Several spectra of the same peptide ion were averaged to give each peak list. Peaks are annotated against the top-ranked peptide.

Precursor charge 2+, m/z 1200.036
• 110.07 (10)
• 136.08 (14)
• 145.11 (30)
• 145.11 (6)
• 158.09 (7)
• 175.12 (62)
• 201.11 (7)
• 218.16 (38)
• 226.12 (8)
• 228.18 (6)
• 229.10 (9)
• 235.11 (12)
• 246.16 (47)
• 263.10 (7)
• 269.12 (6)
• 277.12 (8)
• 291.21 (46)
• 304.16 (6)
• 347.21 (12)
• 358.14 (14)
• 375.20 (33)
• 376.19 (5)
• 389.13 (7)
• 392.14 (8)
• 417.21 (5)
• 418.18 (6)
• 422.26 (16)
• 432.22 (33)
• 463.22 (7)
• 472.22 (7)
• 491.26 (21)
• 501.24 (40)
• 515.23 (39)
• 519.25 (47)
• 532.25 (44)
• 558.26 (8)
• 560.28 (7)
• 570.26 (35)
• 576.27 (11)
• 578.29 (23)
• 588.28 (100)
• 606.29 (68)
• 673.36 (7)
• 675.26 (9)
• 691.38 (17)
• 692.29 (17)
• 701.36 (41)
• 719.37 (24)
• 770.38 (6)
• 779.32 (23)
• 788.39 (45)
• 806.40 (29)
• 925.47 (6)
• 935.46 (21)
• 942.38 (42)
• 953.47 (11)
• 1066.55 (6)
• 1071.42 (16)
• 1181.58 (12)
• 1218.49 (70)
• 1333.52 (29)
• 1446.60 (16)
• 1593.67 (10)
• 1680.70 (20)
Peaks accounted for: 175.12 is y_1 | 304.16 is y_2 | 532.25 is y_4 | 692.29 is y_5 | 779.32 is y_6 | 942.38 is y_7 | 1071.42 is y_8 | 1218.49 is y_9 | 1333.52 is y_10 | 1446.60 is y_11 | 1593.67 is y_12 | 1680.70 is y_13 | 246.16 is b_1 | 375.20 is b_2 | 432.22 is b_3 | 519.25 is b_4 | 606.29 is b_5 | 719.37 is b_6 | 806.40 is b_7 | 953.47 is b_8 | 1066.55 is b_9 | 1181.58 is b_10 | 158.09 is y_1-NH3 | 418.18 is y_3-NH3 | 515.23 is y_4-NH3 | 675.26 is y_5-NH3 | 501.24 is b_4-H2O | 588.28 is b_5-H2O | 701.36 is b_6-H2O | 788.39 is b_7-H2O | 935.46 is b_8-H2O | 218.16 is a_1 | 347.21 is a_2 | 491.26 is a_4 | 578.29 is a_5 | 691.38 is a_6 | 925.47 is a_8 | 201.11 is int PM-CO | 229.10 is int PM | 235.11 is int SF | 263.10 is int DF | 277.12 is int FE | 358.14 is int PME | 376.19 is int FID | 389.13 is int C[Carbamidomethyl]PM | 392.14 is int DFE | 463.22 is int SFID | 136.08 is immonium Y | 145.11 is whole tag
Call: [iTRAQ4plex]-TEGSSISFIDFEYSC[Carbamidomethyl]PMER
Confidence in the match: near certain
Alternative assignments: none close
Modified residues: an iTRAQ 4-plex tag on the N-terminus and carbamidomethylation on C15; Formula: C101[13C]3H155N24[15N]O36S2; Theoretical neutral mass: 2398.0579 Da; Explained intensity: 87%

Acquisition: Species: Plasmodium falciparum. The fragmentation method was HCD.